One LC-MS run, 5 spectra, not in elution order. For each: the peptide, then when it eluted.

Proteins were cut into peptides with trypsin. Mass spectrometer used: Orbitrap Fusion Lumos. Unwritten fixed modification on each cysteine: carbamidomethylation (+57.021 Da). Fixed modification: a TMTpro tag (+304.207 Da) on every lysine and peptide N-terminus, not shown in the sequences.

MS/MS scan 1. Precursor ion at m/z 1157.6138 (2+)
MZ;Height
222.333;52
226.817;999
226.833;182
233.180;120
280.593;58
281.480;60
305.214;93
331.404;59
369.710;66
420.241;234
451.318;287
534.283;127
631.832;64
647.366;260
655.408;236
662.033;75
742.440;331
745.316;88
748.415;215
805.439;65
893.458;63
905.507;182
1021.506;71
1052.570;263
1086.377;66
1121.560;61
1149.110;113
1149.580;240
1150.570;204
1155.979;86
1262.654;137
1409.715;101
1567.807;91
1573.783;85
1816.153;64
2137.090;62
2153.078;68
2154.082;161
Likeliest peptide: DNLTGSEQIFYSGFK
Match confidence: confident, 99%
Peak assignments:
intact tag	305.214
b1	420.241
y1	451.318
b2	534.283
b3	647.366
y3	655.408
y4	742.440
b4	748.415
b5	805.439
y5	905.507
b7	1021.506
y6	1052.570
b9	1262.654
b10	1409.715
RT: 80.6 min

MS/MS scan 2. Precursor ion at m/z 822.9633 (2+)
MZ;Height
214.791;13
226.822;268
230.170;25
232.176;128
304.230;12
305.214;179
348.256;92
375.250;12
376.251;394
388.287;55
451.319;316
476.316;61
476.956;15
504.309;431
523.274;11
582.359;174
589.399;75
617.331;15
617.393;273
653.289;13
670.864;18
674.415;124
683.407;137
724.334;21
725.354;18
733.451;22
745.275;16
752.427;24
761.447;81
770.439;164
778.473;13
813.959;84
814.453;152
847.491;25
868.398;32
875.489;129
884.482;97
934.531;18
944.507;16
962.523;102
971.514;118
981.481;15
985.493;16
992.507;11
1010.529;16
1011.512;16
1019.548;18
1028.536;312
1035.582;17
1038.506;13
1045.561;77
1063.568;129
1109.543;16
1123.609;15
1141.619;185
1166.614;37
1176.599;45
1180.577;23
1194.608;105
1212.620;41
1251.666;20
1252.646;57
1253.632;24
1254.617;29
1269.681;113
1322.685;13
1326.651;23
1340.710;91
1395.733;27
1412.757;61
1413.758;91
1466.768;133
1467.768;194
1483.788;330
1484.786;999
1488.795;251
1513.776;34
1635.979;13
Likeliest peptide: AQLGSNSTMK
Match confidence: confident, 99%
Peak assignments:
intact tag	305.214
a1	348.256
b1	376.251
y1	451.319
a2	476.316
b2	504.309
y2	582.359
a3	589.399
b3	617.393
b4	674.415
y3	683.407
a5	733.451
y4-H2O	752.427
b5	761.447
y4	770.439
prec-H2O²⁺	813.959
prec-NH3²⁺	814.453
a6	847.491
b6	875.489
y5	884.482
a7	934.531
b7-H2O	944.507
b7	962.523
y6	971.514
y7-H2O	1010.529
y7-NH3	1011.512
y7	1028.536
b8-H2O	1045.561
b8	1063.568
y8-H2O	1123.609
y8	1141.619
a9	1166.614
b9-H2O	1176.599
b9	1194.608
y9-H2O	1251.666
y9-NH3	1252.646
y9	1269.681
RT: 47.4 min

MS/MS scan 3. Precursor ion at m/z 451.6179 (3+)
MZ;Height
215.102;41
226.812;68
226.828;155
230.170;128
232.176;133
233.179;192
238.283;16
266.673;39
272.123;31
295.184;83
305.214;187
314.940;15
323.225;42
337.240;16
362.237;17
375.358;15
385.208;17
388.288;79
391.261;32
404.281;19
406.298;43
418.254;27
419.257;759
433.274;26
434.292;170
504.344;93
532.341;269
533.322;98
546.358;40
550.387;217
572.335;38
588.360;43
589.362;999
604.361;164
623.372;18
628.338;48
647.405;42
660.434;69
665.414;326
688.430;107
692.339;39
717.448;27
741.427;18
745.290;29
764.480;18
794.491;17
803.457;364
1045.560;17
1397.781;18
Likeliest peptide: NLGVDVK
Match confidence: confident, 99%
Peak assignments:
internal VD	215.102
internal GVD	272.123
intact tag	305.214
internal LGVD	385.208
a1	391.261
b1	419.257
y1-NH3	434.292
a2	504.344
b2	532.341
y2	550.387
b3-NH3	572.335
b3	589.362
y3-H2O	647.405
a4	660.434
y3	665.414
b4	688.430
y4	764.480
b5	803.457
RT: 57.5 min

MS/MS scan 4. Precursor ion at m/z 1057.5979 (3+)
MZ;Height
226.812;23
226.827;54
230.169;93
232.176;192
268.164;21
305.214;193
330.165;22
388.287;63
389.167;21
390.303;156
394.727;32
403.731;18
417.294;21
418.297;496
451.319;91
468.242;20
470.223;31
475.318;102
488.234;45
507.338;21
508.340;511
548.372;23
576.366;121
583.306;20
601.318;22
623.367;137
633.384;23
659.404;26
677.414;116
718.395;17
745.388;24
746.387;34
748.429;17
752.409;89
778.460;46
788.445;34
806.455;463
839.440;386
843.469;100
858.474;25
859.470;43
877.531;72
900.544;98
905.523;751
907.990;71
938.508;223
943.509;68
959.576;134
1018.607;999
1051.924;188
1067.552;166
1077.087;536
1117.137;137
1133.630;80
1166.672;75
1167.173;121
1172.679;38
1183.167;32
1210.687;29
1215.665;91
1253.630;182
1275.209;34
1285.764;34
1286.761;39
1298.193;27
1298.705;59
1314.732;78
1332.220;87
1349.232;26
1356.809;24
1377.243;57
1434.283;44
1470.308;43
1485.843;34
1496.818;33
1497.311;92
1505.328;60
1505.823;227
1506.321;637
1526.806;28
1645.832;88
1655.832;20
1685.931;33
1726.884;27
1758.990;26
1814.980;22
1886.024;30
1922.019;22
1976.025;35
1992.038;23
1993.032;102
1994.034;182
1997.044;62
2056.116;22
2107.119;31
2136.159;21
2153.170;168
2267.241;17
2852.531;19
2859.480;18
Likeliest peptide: IGTTEVIPGLAEKWEVSEDGK
Match confidence: confident, 99%
Peak assignments:
internal IPG	268.164
intact tag	305.214
internal TEV	330.165
internal GTTE	389.167
a1	390.303
b1	418.297
y1	451.319
internal PGLAE	468.242
b2	475.318
y2	508.340
a3	548.372
b3	576.366
y3	623.367
internal AEK	633.384
b4-H2O	659.404
b4	677.414
internal EKW	748.429
y4	752.409
a5	778.460
b5-H2O	788.445
b5	806.455
y5	839.440
y9²⁺	843.469
a6	877.531
internal PGLAEK	900.544
b6	905.523
y10²⁺	907.990
y6	938.508
y11²⁺	943.509
b13²⁺	959.576
b7	1018.607
prec-NH3³⁺	1051.924
y7	1067.552
y14²⁺	1077.087
b15²⁺	1117.137
y15²⁺	1133.630
b16²⁺	1166.672
b16²⁺ isotope	1167.173
b9	1172.679
y16²⁺	1183.167
y8	1253.630
b10	1285.764
b10 isotope	1286.761
b19²⁺	1332.220
b11	1356.809
y20²⁺	1377.243
b12	1485.843
y9	1685.931
y10	1814.980
y11	1886.024
y13	2056.116
y14	2153.170
RT: 84.8 min

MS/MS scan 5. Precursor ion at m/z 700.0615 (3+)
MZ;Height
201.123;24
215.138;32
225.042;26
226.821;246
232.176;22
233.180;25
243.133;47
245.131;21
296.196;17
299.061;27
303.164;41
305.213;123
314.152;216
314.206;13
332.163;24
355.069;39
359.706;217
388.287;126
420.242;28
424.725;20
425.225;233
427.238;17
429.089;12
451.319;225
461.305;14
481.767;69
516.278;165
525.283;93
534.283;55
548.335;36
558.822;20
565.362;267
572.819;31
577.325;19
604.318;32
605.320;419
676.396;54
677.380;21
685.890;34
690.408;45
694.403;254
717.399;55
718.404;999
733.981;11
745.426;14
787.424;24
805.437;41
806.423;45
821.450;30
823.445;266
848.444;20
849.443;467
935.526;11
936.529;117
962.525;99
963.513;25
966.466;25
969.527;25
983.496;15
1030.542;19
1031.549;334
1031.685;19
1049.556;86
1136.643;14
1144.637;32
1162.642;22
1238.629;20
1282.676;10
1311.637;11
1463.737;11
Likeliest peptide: DNALMLSLLEENK
Match confidence: confident, 99%
Peak assignments:
internal LS	201.123
internal LE-CO	215.138
internal LE	243.133
internal LM	245.131
internal LSL-H2O	296.196
intact tag	305.213
internal MLS-H2O	314.152
internal LSL	314.206
internal MLS	332.163
b1	420.242
y1	451.319
b2-H2O	516.278
b2	534.283
y2-NH3	548.335
y2	565.362
a3	577.325
b3	605.320
y3-H2O	676.396
y3-NH3	677.380
a4	690.408
y3	694.403
b4	718.404
y4-H2O	805.437
y4-NH3	806.423
a5	821.450
y4	823.445
b5	849.443
y5	936.529
b6	962.525
b7-H2O	1031.549
b7	1049.556
y7	1136.643
b8-H2O	1144.637
b8	1162.642
RT: 86.4 min